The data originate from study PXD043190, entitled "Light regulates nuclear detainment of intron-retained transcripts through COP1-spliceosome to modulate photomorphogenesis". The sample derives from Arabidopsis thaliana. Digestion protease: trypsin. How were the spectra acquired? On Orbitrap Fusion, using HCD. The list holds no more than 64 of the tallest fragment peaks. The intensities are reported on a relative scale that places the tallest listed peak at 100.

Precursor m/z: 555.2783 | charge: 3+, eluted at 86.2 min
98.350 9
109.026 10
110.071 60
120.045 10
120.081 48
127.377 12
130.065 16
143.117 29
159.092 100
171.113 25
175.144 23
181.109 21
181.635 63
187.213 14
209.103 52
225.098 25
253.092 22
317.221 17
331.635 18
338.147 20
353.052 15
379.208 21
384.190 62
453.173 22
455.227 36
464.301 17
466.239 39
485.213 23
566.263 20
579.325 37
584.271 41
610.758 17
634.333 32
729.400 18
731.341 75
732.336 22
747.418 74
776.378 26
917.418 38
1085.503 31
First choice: IGIAHSPAWFEAHDL
Estimated probability: 0.99
Lower-ranked matches: none in contention
Modified residues: none; Molecular formula: C78H110N20O21; Mass error: -1.4 ppm; Intensity explained: 72%; Bond coverage: 7 of 14; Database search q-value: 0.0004; Observed mass: 1662.813 Da
Fragment annotation:
imm H	110.071
imm F	120.081
a2	143.117
imm W	159.092
b2	171.113
internal AH-CO	181.109
internal AH	209.103
internal HS	225.098
internal HD	253.092
internal EAH	338.147
internal GIAH	379.208
y3	384.190
internal EAHD	453.173
y4	455.227
internal FEAH	485.213
y5-H2O	566.263
b6	579.325
y5	584.271
b8-H2O	729.400
y6	731.341
b8	747.418
y7	917.418
y9	1085.503